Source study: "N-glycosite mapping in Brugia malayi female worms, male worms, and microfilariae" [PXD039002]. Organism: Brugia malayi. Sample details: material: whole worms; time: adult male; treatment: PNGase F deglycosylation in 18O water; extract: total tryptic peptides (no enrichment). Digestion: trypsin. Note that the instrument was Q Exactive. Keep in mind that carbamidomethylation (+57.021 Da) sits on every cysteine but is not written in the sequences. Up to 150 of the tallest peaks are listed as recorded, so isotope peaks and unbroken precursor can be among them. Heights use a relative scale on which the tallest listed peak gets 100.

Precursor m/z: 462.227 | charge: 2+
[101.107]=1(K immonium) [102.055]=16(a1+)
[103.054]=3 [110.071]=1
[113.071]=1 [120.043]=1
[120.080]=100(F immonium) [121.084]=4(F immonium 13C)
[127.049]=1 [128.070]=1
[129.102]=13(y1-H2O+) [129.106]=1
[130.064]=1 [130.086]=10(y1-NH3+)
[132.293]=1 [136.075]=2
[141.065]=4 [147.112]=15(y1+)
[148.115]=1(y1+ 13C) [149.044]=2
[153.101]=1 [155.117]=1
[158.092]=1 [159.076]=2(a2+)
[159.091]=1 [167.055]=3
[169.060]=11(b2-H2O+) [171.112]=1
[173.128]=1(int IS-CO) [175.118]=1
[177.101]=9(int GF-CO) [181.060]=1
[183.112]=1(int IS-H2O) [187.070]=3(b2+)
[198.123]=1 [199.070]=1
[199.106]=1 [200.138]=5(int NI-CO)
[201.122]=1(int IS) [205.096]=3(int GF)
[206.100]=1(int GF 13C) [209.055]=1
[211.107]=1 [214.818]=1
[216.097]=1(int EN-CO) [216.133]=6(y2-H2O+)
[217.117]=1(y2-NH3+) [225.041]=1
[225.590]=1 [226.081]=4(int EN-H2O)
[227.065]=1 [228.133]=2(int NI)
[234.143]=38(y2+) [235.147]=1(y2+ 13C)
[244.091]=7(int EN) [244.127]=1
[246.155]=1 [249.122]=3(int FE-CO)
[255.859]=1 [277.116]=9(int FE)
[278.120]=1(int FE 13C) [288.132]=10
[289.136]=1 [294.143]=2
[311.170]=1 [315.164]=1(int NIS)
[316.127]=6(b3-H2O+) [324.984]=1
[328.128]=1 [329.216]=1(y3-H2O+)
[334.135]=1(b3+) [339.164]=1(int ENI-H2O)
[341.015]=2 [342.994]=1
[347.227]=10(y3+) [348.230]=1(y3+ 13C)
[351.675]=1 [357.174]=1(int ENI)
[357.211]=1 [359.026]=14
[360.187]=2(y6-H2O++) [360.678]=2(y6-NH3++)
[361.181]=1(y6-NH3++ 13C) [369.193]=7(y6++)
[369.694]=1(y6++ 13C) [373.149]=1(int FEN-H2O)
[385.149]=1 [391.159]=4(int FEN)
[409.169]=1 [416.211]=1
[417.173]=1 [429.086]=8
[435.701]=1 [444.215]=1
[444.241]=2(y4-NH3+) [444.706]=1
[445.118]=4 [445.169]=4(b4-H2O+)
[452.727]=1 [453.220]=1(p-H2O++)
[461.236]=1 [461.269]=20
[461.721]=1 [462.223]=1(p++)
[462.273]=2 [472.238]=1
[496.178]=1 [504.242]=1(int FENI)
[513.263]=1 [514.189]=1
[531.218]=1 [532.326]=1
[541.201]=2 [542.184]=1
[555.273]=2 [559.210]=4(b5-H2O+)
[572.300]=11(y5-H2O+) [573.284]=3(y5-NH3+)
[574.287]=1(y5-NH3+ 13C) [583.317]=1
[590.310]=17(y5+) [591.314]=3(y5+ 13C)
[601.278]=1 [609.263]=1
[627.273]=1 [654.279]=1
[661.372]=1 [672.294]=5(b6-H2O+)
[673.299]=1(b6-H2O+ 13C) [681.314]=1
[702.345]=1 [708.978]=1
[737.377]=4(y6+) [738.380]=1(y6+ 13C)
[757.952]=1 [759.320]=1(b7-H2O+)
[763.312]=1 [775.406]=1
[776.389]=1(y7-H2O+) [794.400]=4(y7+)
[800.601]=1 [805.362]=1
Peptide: EGFENISK 99%
Modified residues: none
Chemical formula: C40H62N10O15
Theoretical neutral mass: 922.4396 Da
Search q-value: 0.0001
Residues the ladder does not order: E4-N5